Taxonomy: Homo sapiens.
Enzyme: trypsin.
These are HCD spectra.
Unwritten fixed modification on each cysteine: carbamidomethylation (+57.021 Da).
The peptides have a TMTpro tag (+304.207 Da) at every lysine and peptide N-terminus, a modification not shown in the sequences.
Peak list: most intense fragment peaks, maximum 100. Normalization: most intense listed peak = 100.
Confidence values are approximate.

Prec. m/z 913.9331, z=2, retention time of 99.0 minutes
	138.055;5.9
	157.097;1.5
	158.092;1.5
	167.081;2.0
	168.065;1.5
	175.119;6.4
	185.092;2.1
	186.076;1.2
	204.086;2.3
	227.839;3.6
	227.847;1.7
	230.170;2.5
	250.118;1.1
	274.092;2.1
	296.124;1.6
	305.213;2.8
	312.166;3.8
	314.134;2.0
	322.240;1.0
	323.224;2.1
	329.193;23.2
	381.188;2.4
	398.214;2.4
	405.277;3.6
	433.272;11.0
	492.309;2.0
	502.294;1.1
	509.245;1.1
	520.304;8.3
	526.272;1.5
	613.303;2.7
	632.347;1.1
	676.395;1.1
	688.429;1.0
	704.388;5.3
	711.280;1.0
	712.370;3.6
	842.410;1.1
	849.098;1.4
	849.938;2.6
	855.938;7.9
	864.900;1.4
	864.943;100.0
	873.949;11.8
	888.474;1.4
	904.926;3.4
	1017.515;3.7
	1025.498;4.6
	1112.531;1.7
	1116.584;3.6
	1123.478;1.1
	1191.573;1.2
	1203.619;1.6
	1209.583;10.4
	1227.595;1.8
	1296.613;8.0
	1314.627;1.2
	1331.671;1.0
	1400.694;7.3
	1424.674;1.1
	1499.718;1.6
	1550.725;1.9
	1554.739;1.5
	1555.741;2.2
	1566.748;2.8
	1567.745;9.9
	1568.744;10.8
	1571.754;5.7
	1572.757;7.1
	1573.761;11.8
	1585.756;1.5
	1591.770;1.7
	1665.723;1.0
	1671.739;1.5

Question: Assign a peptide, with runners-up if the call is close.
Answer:
1. QSPSPSEVSQS(ph)PGR: high, 99%

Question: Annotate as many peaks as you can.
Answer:
ion	m/z
internal SP-CO	157.10
y1-NH3	158.09
internal SP-H2O	167.08
y1	175.12
internal SP	185.09
internal PSE-H2O	296.12
cleaved tag	305.21
y3-NH3	312.17
internal PSE	314.13
y3	329.19
y4-H3PO4	398.21
a1	405.28
b1	433.27
a2	492.31
b2-H2O	502.29
b2	520.30
y5-H3PO4	526.27
y6-H3PO4	613.30
a4	676.40
b4	704.39
y6	711.28
y7-H3PO4	712.37
precursor-H3PO4 2+	864.94
b6	888.47
precursor-H2O 2+	904.93
b7	1017.52
y10-H3PO4	1025.50
y11-H3PO4	1112.53
b8	1116.58
y10	1123.48
b9	1203.62
y12-H3PO4	1209.58
y13-H3PO4	1296.61
b10	1331.67
b11-H3PO4	1400.69

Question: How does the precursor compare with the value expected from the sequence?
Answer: Since the calculated m/z is 913.9339, the error works out to -0.9 ppm.

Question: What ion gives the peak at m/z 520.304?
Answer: Assignment for m/z 520.304: b2, i.e. the first 2 residues (QS), charge 1+.